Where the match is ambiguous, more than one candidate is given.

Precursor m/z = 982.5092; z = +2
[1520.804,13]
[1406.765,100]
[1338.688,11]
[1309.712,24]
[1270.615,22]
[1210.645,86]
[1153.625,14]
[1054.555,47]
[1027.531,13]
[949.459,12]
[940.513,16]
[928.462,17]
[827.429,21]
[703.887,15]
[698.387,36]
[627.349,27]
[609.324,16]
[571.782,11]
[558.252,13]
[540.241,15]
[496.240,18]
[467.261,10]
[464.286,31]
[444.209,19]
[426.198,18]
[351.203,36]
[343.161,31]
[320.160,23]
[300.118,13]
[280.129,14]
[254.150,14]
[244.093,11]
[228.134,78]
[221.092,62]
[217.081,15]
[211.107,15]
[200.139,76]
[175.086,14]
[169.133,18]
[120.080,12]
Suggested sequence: NLDTNPVGVNLEAYLGFK 99%
Mods: none; Chemical formula: C89H138N22O28; Calculated mass: 1963.0051 Da; Precursor error: -0.6 ppm; Matched intensity: 74%; Cleavages seen: 14 of 17; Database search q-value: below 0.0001; Measured neutral mass: 1963.004 Da; Order not shown by the fragments: N1-L2, G16-K18
Ion assignments: y3 351.203, y4 464.286, y5 627.349, y6 698.387, y7 827.429, y8 940.513, y9 1054.555, y10 1153.625, y11 1210.645, y12 1309.712, y13 1406.765, y13++ 703.887, y14 1520.804, b2 228.134, b3 343.161, b4 444.209, b5 558.252, b2-NH3 211.107, b4-H2O 426.198, b5-H2O 540.241, a2 200.139, int(DT) 217.081, int(PVG) 254.150, int(PVGVN) 467.261, immonium F 120.080

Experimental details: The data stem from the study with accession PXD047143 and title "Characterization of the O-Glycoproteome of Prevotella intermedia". Sample species: Prevotella intermedia ATCC 25611 = DSM 20706. The sample: strain: ATCC 25611. Enzyme: trypsin. Acquired on Orbitrap Fusion Lumos.